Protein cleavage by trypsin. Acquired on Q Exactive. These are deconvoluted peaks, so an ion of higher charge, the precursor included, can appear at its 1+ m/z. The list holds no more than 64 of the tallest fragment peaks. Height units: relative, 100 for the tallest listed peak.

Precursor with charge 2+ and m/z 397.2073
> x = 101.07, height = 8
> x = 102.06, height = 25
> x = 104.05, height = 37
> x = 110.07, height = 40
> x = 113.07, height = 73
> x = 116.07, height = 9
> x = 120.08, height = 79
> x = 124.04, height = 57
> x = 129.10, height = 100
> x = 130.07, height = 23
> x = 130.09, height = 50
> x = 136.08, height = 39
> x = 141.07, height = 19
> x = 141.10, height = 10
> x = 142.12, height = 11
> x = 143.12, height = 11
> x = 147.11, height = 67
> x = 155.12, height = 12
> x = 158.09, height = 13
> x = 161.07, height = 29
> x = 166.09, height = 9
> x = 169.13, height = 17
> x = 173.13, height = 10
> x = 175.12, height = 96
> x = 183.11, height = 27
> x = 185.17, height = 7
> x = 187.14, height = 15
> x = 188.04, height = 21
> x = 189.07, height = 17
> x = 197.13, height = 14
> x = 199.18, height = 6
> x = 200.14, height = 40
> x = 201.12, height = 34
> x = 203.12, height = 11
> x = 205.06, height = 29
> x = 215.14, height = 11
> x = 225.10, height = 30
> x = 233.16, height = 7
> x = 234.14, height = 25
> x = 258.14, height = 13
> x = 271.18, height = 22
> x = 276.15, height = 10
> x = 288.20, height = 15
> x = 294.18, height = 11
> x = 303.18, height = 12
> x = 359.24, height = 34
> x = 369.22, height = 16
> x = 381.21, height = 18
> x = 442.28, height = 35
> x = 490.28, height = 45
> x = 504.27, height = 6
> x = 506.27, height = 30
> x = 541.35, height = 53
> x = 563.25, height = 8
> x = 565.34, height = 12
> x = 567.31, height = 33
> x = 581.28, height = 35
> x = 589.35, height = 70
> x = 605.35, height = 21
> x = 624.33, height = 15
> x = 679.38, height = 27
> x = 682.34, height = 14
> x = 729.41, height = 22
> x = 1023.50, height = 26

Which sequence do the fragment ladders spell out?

Precursor neutral mass is 792.400 Da (m/z 397.2073, charge state 2+).

Beginning at water plus a proton (19.018), read the y ions from the C-terminus:
y1 175.12: +156.10 = R
y2 288.20: +113.08 = L/I
y3 359.24: +71.04 = A
y4 490.28: +131.04 = M
y5 589.35: +99.07 = V
What is left from the last y ion to MH+: 204.06 = a gap (could be G + M(+15.99), in either order)

Putting the steps together: {204.06}VMALR. This is not a full sequence. Leu and Ile weigh the same, so both are written L.

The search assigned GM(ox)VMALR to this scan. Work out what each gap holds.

GM(ox) accounts for the 204.06 gap (calc. 204.057).
Whole peptide: calculated 792.399 Da, measured 792.400.

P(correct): 95%
Ion assignments: y1 = 175.12 | y2 = 288.20 | y3 = 359.24 | y4 = 490.28 | y5 = 589.35 | b2 = 205.06 | y1-NH3 = 158.09 | y2-NH3 = 271.18 | b2-CH4SO = 141.07 | imm(M) = 104.05